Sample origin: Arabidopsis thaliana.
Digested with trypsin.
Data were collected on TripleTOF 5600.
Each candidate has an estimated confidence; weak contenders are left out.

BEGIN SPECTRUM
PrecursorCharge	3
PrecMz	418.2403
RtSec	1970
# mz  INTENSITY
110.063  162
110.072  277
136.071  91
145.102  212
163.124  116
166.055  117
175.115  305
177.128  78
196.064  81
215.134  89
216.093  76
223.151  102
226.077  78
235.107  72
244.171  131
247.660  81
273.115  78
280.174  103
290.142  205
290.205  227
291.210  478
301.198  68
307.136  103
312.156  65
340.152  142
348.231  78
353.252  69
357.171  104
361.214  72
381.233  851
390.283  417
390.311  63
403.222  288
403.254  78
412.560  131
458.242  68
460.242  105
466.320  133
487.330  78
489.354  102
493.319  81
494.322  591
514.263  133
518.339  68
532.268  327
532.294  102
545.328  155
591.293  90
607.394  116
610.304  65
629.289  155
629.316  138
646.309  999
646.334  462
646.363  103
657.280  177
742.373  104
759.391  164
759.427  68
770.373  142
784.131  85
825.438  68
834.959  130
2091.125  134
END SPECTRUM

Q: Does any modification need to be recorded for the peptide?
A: Yes: an iTRAQ 4-plex tag on the N-terminus.

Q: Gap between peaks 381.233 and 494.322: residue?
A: The peaks are 113.089 apart, matching leucine or isoleucine (L/I) with residue mass 113.084.

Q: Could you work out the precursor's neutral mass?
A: 1251.699 Da, the result of (m/z minus 1.00728) times 3.

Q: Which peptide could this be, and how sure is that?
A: (+144.10)-VHLINELDR (confidence 0.99)

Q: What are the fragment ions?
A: y5 646.309, b2 381.233, b3 494.322, y4 532.268, y1 175.115, y3 403.222, imm(H) 110.072, y2 290.142, y6 759.391, y5-NH3 629.289, y4-H2O 514.263, a3 466.320, b1 244.171, p-NH3^3 412.560, b4 607.394, y6-NH3 742.373, INE internal 357.171, b3^2 247.660, y2-NH3 273.115